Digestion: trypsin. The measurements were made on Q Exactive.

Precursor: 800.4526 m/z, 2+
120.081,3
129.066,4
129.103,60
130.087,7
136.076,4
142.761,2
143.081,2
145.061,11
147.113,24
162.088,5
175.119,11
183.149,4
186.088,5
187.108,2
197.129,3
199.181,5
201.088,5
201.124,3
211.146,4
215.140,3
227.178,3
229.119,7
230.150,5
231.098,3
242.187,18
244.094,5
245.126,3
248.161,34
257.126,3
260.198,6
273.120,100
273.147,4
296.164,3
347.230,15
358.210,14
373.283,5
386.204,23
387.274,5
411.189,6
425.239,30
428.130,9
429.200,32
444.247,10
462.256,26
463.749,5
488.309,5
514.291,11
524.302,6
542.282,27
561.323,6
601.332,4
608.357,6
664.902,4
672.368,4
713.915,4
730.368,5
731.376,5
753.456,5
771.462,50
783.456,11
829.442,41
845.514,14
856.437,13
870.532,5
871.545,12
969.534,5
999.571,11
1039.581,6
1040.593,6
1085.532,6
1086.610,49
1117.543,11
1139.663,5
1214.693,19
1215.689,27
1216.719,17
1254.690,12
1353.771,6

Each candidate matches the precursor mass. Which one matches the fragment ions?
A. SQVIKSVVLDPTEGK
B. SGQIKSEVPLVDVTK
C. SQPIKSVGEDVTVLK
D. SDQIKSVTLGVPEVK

B, i.e. SGQIKSEVPLVDVTK.

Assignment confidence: confident
Peak labels: 129.103 y1-H2O | 130.087 y1-NH3 | 145.061 b2 | 147.113 y1 | 183.149 int PL-CO | 186.088 int GQ | 197.129 int VP | 201.124 int VT | 211.146 int PL | 229.119 int EV | 230.150 y2-H2O | 242.187 int IK | 245.126 a3 | 248.161 y2 | 273.120 b3 | 347.230 y3 | 358.210 a4 | 386.204 b4 | 425.239 int PLVD | 444.247 y4-H2O | 462.256 y4 | 463.749 b9 2+ | 561.323 y5 | 601.332 b6 | 730.368 b7 | 753.456 y7-H2O | 771.462 y7 | 829.442 b8 | 870.532 y8 | 999.571 y9 | 1039.581 b10 | 1040.593 b10 isotope | 1086.610 y10 | 1214.693 y11 | 1215.689 y11 isotope